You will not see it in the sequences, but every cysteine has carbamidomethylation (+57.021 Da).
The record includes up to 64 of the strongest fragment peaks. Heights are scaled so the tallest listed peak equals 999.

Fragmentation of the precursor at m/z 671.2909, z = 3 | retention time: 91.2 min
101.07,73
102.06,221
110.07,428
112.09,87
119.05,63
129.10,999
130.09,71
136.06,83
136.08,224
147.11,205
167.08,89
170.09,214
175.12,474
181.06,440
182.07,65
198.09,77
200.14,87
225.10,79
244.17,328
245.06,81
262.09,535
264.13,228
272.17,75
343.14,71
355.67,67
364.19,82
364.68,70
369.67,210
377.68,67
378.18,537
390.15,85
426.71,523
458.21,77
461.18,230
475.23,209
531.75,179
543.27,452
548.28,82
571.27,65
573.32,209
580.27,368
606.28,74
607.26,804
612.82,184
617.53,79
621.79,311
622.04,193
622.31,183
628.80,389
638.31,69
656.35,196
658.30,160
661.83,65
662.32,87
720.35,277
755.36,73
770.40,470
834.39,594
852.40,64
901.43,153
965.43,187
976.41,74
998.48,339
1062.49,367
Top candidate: NM[Oxidation]QAKS[Phospho]PPPMNLGM[Oxidation]NNR
Conf.: 99%
Modifications: oxidation on M2, phosphorylation on S6 and oxidation on M14; Formula: C77H131N26O29PS3; Error: +1.7 ppm; Cleavages seen: 11 of 16; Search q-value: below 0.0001; From protein: Myocyte-specific enhancer factor 2C (MEF2C, Q06413); Taxon: Homo sapiens; Precursor neutral mass: 2010.851 Da
Explained peaks:
ion	m/z
y(1)	175.12
y(5)	607.26
y(6)	720.35
y(7)	834.39
y(8)	965.43
y(9)	1062.49
y(9)^2	531.75
y(10)^2	580.27
y(11)^2	628.80
b(2)	262.09
b(3)	390.15
b(4)	461.18
y(5)-CH4SO	543.27
y(6)-CH4SO	656.35
y(7)-CH4SO	770.40
y(8)-CH4SO	901.43
y(9)-CH4SO	998.48
y(10)-CH4SO^2	548.28
b(2)-CH4SO	198.09
b(2)-NH3	245.06
b(5)-H2O	571.27
b(6)-H3PO4	658.30
b(7)-H3PO4	755.36
b(7)-H3PO4^2	378.18
b(8)-H3PO4	852.40
b(8)-H3PO4^2	426.71
b(9)-H3PO4^2	475.23
internal-AK	200.14
internal-PMN	343.14
immonium Q	101.07
immonium R-NH3	112.09

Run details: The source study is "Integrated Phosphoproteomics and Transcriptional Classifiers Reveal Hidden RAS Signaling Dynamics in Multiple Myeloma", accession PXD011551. Sample source (organism): Homo sapiens. Phosphoproteomics of human multiple myeloma cell lines to study RAS-related signaling. Here two lines, MM.1S and AMO-1, are profiled in three biological replicates each, label-free. Recorded for this sample: health: multiple myeloma; strain: MM.1S; extract: phosphopeptide enrichment (Fe3+-IMAC). Enzyme used for proteolysis: trypsin. The instrument was Q Exactive Plus, and the fragmentation method was HCD.